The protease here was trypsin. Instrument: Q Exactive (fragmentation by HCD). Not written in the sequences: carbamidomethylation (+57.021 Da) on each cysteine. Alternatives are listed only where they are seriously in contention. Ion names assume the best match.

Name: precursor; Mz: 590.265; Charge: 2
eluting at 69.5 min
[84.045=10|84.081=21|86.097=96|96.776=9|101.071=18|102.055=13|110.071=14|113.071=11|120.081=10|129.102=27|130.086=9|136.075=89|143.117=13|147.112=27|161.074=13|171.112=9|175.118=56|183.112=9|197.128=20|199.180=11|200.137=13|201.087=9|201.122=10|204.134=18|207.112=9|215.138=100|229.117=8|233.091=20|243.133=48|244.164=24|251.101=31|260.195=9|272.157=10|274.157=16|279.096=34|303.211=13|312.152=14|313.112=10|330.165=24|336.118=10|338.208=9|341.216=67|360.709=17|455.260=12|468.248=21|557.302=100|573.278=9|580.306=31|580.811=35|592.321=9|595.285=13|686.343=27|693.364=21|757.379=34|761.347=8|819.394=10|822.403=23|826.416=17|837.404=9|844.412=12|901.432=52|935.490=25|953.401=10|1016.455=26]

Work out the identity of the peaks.
84.045 (imm. E-H2O); 102.055 (imm. E); 136.075 (imm. Y); 175.118 (y1); 251.101 (a2); 279.096 (b2); 336.118 (b3); 557.302 (y5); 686.343 (y6); 757.379 (y7); 844.412 (y8); 901.432 (y9); 1016.455 (y10)

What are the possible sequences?
YDGSAEPVADR (near certain, 99%)
Apparently also in the isolation window: EILETHNPPK (2+), giving 147.112 (y1); 243.133 (b2); 244.164 (y2); 341.216 (y3); 455.260 (y4); 592.321 (y5); 693.364 (y6); 822.403 (y7); 837.404 (b7); 935.490 (y8)